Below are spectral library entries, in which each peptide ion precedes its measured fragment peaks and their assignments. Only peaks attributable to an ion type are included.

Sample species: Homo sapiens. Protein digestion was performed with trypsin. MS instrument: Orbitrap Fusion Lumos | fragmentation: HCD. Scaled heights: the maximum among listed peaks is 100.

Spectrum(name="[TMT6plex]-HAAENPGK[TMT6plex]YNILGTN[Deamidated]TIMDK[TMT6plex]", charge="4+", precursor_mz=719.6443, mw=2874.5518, mz=[136.076, 230.169, 255.155, 319.677, 339.238, 367.229, 376.275, 376.697, 421.911, 438.265, 491.302, 509.300, 551.975, 622.342, 632.362, 638.346, 675.405, 713.896, 735.425, 752.386, 762.408, 770.916, 789.444, 827.459, 836.473, 883.998, 912.511, 951.497, 963.032, 1020.552, 1062.064, 1091.560, 1109.571, 1110.608], rel_int=[6, 39, 4, 9, 4, 14, 63, 20, 8, 15, 54, 10, 16, 100, 27, 17, 4, 13, 38, 45, 8, 69, 8, 41, 15, 30, 15, 18, 4, 7, 14, 5, 15, 5], ion=["imm Y", "intact tag", "b(3) 2+", "b(4) 2+", "a(1)", "b(1)", "y(1)", "b(5) 2+", "b(8) 3+", "b(2)", "y(2)", "b(3)", "b(11) 3+", "y(3)", "b(8) 2+", "b(4)", "int. PGK[TMT6plex]Y", "b(9) 2+", "y(4)", "b(5)", "b(10)-NH3 2+", "b(10) 2+", "int. PGK[TMT6plex]YN", "b(11) 2+", "y(5)", "b(12) 2+", "b(13) 2+", "y(6)", "b(14) 2+", "b(15) 2+", "b(16)-H2O 2+", "y(8)-H2O", "y(8)", "y(16)-H2O 2+"])
Confidence in the match: 99%

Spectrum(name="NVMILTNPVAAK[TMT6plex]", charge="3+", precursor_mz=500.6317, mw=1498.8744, mz=[169.134, 186.124, 197.128, 198.087, 199.181, 214.119, 215.139, 216.098, 217.137, 227.175, 230.170, 245.132, 268.165, 311.171, 317.165, 329.181, 345.160, 357.740, 358.218, 376.277, 447.313, 458.243, 518.350, 571.329, 617.418, 654.364, 672.375, 714.471, 768.405, 769.399, 786.414, 828.514, 929.557], rel_int=[15, 46, 5, 2, 2, 13, 2, 4, 12, 2, 14, 6, 2, 5, 2, 3, 14, 4, 3, 27, 31, 11, 100, 4, 9, 4, 1, 25, 3, 2, 2, 3, 2], ion=["int. PV-CO", "a(2)", "int. PV", "int. TN-H2O", "int. IL-CO", "b(2)", "int. LT", "int. TN", "int. MI-CO", "int. IL", "intact tag", "int. MI", "int. PVA", "int. NPV", "a(3)", "int. LTN", "b(3)", "y(5) 2+", "int. MIL", "y(1)", "y(2)", "b(4)", "y(3)", "b(5)", "y(4)", "b(6)-H2O", "b(6)", "y(5)", "b(7)-H2O", "b(7)-NH3", "b(7)", "y(6)", "y(7)"])
Confidence in the match: 99%

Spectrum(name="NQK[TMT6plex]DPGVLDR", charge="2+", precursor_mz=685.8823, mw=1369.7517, mz=[155.081, 158.092, 175.119, 230.170, 254.150, 273.119, 290.146, 367.234, 386.204, 403.230, 435.237, 473.292, 482.261, 484.771, 572.372, 600.365, 601.349, 628.859, 638.361, 639.346, 656.371, 677.369, 698.366, 715.392, 869.469, 940.534, 968.534], rel_int=[2, 2, 24, 8, 5, 2, 1, 1, 2, 1, 1, 3, 3, 2, 2, 5, 2, 1, 3, 4, 100, 6, 5, 62, 2, 2, 2], ion=["int. PG", "y(1)-NH3", "y(1)", "intact tag", "int. PGV", "y(2)-NH3", "y(2)", "int. PGVL", "y(7) 2+", "y(3)", "b(6) 2+", "int. K[TMT6plex]D", "int. PGVLD", "b(7) 2+", "a(3)", "b(3)", "int. QK[TMT6plex]D", "y(9) 2+", "y(6)-H2O", "y(6)-NH3", "y(6)", "precursor-NH3 2+", "b(4)-NH3", "b(4)", "b(6)", "a(7)", "b(7)"])
Confidence in the match: 99%

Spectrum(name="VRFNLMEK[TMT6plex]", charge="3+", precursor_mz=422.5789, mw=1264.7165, mz=[120.080, 230.170, 239.150, 244.157, 256.175, 262.119, 376.276, 403.244, 487.308, 489.292, 500.262, 505.319, 517.289, 602.378, 630.372, 636.358, 733.418, 761.416], rel_int=[26, 49, 19, 6, 7, 3, 81, 5, 27, 18, 5, 100, 77, 89, 37, 19, 6, 4], ion=["b(2)-NH3 2+", "intact tag", "b(2)-NH3", "y(2)-H2O 2+", "b(2)", "int. FN", "y(1)", "b(3)", "y(2)-H2O", "a(4)", "b(4)-NH3", "y(2)", "b(4)", "a(5)", "b(5)", "y(3)", "a(6)", "b(6)"])
Confidence in the match: 99%